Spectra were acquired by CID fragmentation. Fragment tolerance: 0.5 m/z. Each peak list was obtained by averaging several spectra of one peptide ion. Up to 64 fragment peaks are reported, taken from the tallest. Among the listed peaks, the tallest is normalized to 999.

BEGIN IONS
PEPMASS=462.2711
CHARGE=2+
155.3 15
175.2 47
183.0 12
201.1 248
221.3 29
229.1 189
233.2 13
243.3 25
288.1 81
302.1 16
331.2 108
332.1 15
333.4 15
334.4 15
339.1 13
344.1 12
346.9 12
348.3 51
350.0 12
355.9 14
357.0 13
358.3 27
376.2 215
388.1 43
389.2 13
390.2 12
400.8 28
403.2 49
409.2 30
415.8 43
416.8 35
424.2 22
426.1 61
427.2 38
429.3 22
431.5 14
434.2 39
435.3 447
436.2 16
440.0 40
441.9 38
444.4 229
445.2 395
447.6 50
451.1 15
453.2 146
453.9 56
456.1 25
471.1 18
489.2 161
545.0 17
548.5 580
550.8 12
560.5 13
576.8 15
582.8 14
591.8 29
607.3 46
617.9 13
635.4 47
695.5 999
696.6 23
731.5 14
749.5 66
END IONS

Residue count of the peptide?
7 residues.

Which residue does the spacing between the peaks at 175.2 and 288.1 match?
The gap amounts to 112.9; the matching residue is leucine or isoleucine (L/I) at residue mass 113.1.

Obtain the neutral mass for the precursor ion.
922.528 Da; that is (m/z − 1.00728) times 2.

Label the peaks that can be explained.
- y1, 175.2
- y2, 288.1
- y3, 435.3
- y4, 548.5
- y5, 695.5
- b2, 229.1
- b3, 376.2
- b4, 489.2
- b6, 749.5
- b3-18, 358.3
- a2, 201.1
- precursor-18^2+, 453.2
- y3 M+1, 436.2
- y5 M+1, 696.6

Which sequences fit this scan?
{"DLFLFIR": "very high, 98%"}